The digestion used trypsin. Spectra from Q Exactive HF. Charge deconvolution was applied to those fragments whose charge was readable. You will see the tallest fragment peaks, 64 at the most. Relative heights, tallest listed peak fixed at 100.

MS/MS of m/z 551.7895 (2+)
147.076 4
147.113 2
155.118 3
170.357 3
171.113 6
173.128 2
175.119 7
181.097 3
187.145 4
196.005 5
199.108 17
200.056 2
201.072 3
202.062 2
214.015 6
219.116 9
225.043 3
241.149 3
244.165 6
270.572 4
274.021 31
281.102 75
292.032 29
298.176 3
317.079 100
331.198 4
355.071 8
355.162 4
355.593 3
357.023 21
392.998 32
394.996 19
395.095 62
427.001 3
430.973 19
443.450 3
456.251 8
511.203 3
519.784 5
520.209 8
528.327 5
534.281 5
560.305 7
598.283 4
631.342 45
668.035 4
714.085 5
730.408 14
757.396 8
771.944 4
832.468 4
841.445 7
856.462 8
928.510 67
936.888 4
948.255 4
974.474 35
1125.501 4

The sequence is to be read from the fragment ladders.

The precursor has m/z 551.7895 and charge 2+, which gives a neutral mass of 1101.564 Da.

Stepping through the y ions from the C-terminus, beginning from water plus a proton (19.018):
y1 147.113: +128.095 = K
y2 244.165: +97.052 = P
y3 331.198: +87.033 = S
y5 560.305: +229.107 = a gap that fits Q + T (order open)
y6 631.342: +71.037 = A
y7 730.408: +99.066 = V
y9 928.510: +198.102 = a gap that fits P + T (order open)
The gap from the last y ion to the whole peptide (MH+) is 174.06, which corresponds to a gap that fits A + C, or S + S (order open)

What the steps support is {174.06}{198.102}VA{229.107}SPK; they leave the rest open.

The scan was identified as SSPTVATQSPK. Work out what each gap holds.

The gap of 174.06 is SS, calculated 174.064.
The gap of 198.102 is PT, calculated 198.100.
The gap of 229.107 is TQ, calculated 229.106.
Total: 1101.567 Da calculated, 1101.564 Da from the precursor.

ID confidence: 0.99
Ion assignments: y1 147.113; y2 244.165; y3 331.198; y5 560.305; y6 631.342; y7 730.408; y9 928.510; b4-18 355.162; a2 147.076; int. PTV 298.176